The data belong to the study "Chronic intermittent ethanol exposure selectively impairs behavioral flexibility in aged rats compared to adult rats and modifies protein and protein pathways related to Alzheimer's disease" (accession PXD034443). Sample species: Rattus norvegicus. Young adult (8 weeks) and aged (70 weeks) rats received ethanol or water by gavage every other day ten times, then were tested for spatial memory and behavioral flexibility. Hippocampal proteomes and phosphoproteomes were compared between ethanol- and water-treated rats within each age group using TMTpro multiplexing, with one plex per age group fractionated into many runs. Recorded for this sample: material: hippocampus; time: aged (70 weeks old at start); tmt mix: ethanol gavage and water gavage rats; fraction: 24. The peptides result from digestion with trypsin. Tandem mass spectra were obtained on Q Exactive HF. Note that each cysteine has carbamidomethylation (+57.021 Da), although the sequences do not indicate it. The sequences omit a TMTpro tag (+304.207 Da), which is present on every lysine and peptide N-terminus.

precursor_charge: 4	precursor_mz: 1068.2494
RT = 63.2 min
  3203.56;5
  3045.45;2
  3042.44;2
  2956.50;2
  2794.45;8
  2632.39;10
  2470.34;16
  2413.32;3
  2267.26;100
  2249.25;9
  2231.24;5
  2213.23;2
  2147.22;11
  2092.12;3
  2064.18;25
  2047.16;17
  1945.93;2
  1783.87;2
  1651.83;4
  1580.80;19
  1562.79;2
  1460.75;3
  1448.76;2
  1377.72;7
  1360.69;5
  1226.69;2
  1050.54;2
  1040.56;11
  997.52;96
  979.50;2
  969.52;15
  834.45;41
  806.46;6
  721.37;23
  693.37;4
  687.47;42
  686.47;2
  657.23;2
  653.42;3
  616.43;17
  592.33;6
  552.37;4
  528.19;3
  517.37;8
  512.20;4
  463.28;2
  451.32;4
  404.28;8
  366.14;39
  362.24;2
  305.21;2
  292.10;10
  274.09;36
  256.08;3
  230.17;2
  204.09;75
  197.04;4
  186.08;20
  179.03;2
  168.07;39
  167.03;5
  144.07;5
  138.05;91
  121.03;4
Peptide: VLVAPPSEEANTTK with an N-glycan of about 2206 Da, composition not settled [90%]
Peak labels:
138.05  HexNAc fragment oxonium
144.07  HexNAc fragment oxonium
168.07  HexNAc-2H2O oxonium
186.08  HexNAc-H2O oxonium
204.09  HexNAc oxonium
274.09  NeuAc-H2O oxonium
292.10  NeuAc oxonium
305.21  intact tag
366.14  HexHexNAc oxonium
404.28  b(1)
451.32  y(1)
512.20  HexHexNAcFuc oxonium
517.37  b(2)
528.19  Hex2HexNAc oxonium
552.37  y(2)
616.43  b(3)
653.42  y(3)
657.23  HexHexNAcNeuAc oxonium
687.47  b(4)
1226.69  b(9)
1360.69  y(10)-NH3
1377.72  y(10)
1448.76  y(11)
2064.18  Y0
2267.26  Y1
2413.32  Y1+Fuc
2470.34  Y2
2632.39  Y3
2794.45  Y4
2956.50  Y5